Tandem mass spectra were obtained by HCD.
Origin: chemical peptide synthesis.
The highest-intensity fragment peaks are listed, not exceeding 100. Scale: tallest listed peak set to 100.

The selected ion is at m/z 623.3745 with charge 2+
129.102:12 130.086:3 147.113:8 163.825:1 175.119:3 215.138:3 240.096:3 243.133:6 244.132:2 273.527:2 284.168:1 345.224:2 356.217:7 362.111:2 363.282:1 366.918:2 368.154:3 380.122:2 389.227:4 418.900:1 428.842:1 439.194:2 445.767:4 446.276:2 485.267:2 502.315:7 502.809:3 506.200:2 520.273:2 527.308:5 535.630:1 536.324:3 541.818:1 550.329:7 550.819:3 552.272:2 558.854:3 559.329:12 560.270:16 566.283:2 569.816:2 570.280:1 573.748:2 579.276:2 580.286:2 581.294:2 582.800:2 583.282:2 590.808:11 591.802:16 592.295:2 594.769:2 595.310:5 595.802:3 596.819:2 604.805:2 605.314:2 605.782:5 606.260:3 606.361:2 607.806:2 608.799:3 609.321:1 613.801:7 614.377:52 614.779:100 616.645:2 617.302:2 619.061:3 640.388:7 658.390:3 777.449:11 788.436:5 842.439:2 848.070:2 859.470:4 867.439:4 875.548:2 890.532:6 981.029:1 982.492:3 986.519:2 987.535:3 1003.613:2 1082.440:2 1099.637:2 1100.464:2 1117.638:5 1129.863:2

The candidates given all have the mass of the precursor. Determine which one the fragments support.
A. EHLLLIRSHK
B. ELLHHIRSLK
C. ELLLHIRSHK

Option C, ELLLHIRSHK.

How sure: 99%
Assignments: 614.377 (precursor-H2O++), 129.102 (y1-H2O), 777.449 (y6), 147.113 (y1), 502.315 (y8++), 550.329 (b9++), 356.217 (b3), 640.388 (y5), 243.133 (b2), 890.532 (y7), 527.308 (y4), 389.227 (y6++), 445.767 (y7++), 215.138 (a2), 558.854 (y9++), 130.086 (y1-NH3), 875.548 (b7), 1003.613 (y8), 1099.637 (b9), 606.361 (b5), 284.168 (y2)